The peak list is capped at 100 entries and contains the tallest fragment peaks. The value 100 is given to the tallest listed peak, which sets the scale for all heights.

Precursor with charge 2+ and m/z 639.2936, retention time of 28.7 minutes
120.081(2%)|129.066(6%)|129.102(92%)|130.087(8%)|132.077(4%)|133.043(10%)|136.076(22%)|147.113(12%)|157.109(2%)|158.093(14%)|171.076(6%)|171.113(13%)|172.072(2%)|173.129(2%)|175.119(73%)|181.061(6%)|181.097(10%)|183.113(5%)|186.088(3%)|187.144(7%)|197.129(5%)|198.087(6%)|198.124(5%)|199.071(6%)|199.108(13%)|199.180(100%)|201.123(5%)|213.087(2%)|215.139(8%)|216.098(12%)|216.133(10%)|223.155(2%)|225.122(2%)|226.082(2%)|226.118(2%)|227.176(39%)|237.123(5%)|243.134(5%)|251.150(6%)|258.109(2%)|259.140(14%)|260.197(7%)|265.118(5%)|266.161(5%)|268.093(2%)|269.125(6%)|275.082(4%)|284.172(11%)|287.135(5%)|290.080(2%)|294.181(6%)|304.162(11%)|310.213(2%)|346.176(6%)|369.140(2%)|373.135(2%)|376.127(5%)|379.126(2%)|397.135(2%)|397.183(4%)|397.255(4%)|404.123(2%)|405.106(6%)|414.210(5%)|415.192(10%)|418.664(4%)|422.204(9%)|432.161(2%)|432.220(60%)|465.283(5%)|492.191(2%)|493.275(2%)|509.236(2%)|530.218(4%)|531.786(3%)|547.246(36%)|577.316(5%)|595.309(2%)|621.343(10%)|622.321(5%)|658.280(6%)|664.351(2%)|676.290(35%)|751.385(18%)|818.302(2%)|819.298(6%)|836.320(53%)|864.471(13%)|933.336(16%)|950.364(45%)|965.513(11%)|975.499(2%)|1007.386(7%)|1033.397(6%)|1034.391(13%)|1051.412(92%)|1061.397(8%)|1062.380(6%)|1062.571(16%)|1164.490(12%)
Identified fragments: y1 +R (175.12) | y2 +E (304.16) | y3 +Q (432.22) | y4 +D (547.25) | y5 +E (676.29) | y6 +C[Carbamidomethyl] (836.32) | y6(2+) (418.66) | y7 +N (950.36) | y8 +T (1051.41) | y9 +L (1164.49) | b2 +LL (227.18) | y1-H2O (157.11) | y1-NH3 (158.09) | y2-NH3 (287.14) | y3-H2O (414.21) | y3-NH3 (415.19) | y4-NH3 (530.22) | y5-H2O (658.28) | y6-NH3 (819.30) | y7-NH3 (933.34) | y8-H2O (1033.40) | y8-NH3 (1034.39) | b3-H2O (310.21) | a2 (199.18) | int. LT-CO (187.14) | int. LT-H2O (197.13) | int. TN-H2O (198.09) | int. LT (215.14) | int. TN (216.10) | int. QE (258.11) | int. NC[Carbamidomethyl] (275.08) | int. C[Carbamidomethyl]E (290.08) | int. EDQ (373.14) | int. TNC[Carbamidomethyl] (376.13) | int. NC[Carbamidomethyl]E (404.12) | int. C[Carbamidomethyl]ED (405.11) | immonium C(cam) (133.04)
Proposed peptide: LLTNC[Carbamidomethyl]EDQER (99%)
Modified residues: carbamidomethylation on C5 | Source protein: TPR domain protein (TDE_1687, Q73M24) | Position in protein: 741-750 | Taxon: Treponema denticola | Measured neutral mass: 1276.573 Da | Residues the ladder does not order: none

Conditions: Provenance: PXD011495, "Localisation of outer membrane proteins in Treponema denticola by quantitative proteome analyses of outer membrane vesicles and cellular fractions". The sample analysed here came from Treponema denticola ATCC 35405. Peptides were generated by digestion with trypsin. Spectra from Q Exactive.